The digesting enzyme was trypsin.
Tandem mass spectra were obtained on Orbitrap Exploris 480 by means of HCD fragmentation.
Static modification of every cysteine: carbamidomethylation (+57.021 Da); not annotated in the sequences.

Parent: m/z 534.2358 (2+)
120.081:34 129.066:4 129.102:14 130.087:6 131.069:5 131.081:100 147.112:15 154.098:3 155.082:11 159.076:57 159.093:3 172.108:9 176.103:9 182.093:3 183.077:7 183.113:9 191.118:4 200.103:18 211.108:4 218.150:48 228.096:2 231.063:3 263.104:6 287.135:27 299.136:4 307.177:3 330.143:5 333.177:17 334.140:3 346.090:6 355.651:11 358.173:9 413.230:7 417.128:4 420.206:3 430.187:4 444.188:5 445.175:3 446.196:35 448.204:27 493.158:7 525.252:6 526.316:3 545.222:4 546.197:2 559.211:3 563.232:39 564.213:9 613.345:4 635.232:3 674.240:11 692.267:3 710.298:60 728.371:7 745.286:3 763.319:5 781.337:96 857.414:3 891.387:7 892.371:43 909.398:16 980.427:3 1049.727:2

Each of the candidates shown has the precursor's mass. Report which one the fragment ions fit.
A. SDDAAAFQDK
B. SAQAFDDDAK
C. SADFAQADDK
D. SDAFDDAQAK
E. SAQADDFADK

B. Matching b and y ions: 2 for A, 13 for B, 5 for C, 3 for D and 10 for E.

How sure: 99%
Annotated peaks:
120.081,imm(F)
129.102,y1-H2O
130.087,y1-NH3
131.081,a2
147.112,y1
159.076,b2
172.108,internal AQ-CO
200.103,internal AQ
218.150,y2
231.063,internal DD
263.104,internal FD
287.135,b3
333.177,y3
334.140,internal AFD
346.090,internal DDD
355.651,y6++
358.173,b4
417.128,internal DDDA
430.187,y4-H2O
446.196,y8-H2O++
448.204,y4
493.158,internal FDDD
545.222,y5-H2O
546.197,y5-NH3
563.232,y5
710.298,y6
763.319,y7-H2O
781.337,y7
891.387,y8-H2O
892.371,y8-NH3
909.398,y8
980.427,y9